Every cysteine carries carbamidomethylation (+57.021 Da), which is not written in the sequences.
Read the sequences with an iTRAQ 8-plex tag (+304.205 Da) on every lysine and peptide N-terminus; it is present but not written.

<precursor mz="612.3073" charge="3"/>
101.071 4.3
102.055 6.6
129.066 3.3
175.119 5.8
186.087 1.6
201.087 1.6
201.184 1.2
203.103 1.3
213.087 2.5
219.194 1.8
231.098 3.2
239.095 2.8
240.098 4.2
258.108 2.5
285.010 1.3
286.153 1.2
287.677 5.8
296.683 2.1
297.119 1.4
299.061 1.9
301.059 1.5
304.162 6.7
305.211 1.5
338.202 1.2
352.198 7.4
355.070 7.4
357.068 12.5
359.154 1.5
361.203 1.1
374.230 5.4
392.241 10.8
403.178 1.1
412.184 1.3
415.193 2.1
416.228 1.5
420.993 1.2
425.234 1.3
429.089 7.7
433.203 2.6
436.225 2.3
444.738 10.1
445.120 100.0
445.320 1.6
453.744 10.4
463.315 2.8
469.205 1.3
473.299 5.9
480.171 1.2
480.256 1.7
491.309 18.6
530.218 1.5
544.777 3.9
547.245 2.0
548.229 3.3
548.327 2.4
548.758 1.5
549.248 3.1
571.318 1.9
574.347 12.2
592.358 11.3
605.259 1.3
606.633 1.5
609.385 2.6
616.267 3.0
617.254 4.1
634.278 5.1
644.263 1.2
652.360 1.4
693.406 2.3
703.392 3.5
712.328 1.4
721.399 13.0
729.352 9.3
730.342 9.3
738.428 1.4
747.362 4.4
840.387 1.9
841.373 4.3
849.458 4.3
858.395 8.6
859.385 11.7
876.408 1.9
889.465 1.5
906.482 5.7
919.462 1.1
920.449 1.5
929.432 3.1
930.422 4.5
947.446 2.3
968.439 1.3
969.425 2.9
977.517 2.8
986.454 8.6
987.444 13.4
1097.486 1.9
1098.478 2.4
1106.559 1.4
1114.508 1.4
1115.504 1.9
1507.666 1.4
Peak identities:
y(1)+ 175.119
y(2)+ 304.162
y(3)+ 433.203
y(4)+ 547.245
y(5)+ 634.278
y(6)+ 747.362
y(7)+ 858.395
y(8)+ 929.432
y(9)+ 986.454
y(10)+ 1114.508
b(1)+ 392.241
b(2)+ 491.309
b(3)+ 592.358
b(4)+ 721.399
b(5)+ 849.458
b(6)+ 906.482
b(7)+ 977.517
y(2)-H2O+ 286.153
y(3)-H2O+ 415.193
y(4)-NH3+ 530.218
y(5)-H2O+ 616.267
y(5)-NH3+ 617.254
y(6)-H2O+ 729.352
y(6)-NH3+ 730.342
y(7)-H2O+ 840.387
y(7)-NH3+ 841.373
y(9)-H2O+ 968.439
y(9)-NH3+ 969.425
y(10)-NH3+ 1097.486
y(10)-H2O++ 548.758
y(10)-NH3++ 549.248
b(2)-H2O+ 473.299
b(3)-H2O+ 574.347
b(4)-H2O+ 703.392
b(6)-NH3+ 889.465
a(2)+ 463.315
a(4)+ 693.406
precursor-NH3+++ 606.633
internal GAE[Dehydrated] 240.098
internal TEQ 359.154
imm Q 101.071
imm E 102.055
intact tag 305.211
y(10)-NH3+ 13C 1098.478
y(10)+ 13C 1115.504
Suggested sequence: SVTEQGAE[Dehydrated]LSNEER
Posterior probability: 0.85
Modified residues: dehydration on E8; Formula: C68[13C]7H123N22[15N]O30; Calculated mass: 1833.9011 Da; Precursor error: -0.6 ppm; Share of listed intensity explained: 44%; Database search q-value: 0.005; Protein match: 14-3-3 protein zeta/delta (Ywhaz, P63102); Protein positions: 28-41

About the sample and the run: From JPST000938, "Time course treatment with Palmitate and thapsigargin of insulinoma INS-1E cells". The sample analysed here came from Rattus rattus. Recorded for this sample: material: INS-1E insulinoma cells; strain: INS-1E. Proteolytic enzyme: trypsin. Instrument: LTQ Orbitrap Velos; fragmentation: HCD.